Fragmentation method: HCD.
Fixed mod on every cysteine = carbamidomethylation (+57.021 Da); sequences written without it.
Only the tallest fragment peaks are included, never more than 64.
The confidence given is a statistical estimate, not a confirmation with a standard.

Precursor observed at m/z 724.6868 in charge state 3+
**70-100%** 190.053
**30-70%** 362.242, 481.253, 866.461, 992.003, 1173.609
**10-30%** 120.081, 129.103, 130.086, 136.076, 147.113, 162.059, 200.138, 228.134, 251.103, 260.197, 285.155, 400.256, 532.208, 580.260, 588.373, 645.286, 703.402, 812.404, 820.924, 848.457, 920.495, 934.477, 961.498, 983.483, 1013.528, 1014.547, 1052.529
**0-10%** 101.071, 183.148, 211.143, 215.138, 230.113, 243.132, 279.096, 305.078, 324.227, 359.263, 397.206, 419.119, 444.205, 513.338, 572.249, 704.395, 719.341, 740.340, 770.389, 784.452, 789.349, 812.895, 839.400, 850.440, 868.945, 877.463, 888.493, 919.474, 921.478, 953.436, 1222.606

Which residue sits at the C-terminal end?
Lysine, i.e. K.

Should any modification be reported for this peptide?
Yes, list acetylation on the N-terminus and oxidation on M1.

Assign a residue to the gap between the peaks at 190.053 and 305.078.
The match is aspartate (D): gap 115.025, residue mass 115.027.

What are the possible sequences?
1) (ac)-M(ox)DNITRQNQFYDTQVIK, confident

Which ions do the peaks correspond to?
imm(Q) (101.071) | imm(F) (120.081) | y1-H2O (129.103) | y1-NH3 (130.086) | imm(Y) (136.076) | y1 (147.113) | a1 (162.059) | b1 (190.053) | internal-NI-CO (200.138) | internal-IT (215.138) | internal-NI (228.134) | internal-TQ (230.113) | internal-YD-CO (251.103) | y2 (260.197) | internal-YD (279.096) | b2 (305.078) | y3 (359.263) | b3 (419.119) | internal-DNIT (444.205) | b4 (532.208) | b9++ (580.260) | y5 (588.373) | b10-NH3++ (645.286) | y6 (703.402) | y12++ (770.389) | b6 (789.349) | y13-NH3++ (812.404) | y13++ (820.924) | y7-H2O (848.457) | y7 (866.461) | y14-NH3++ (868.945) | y14++ (877.463) | y15++ (934.477) | y16-NH3++ (983.483) | y16++ (992.003) | y8 (1013.528)

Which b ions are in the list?
b1, b2, b3, b4, b6 and b9.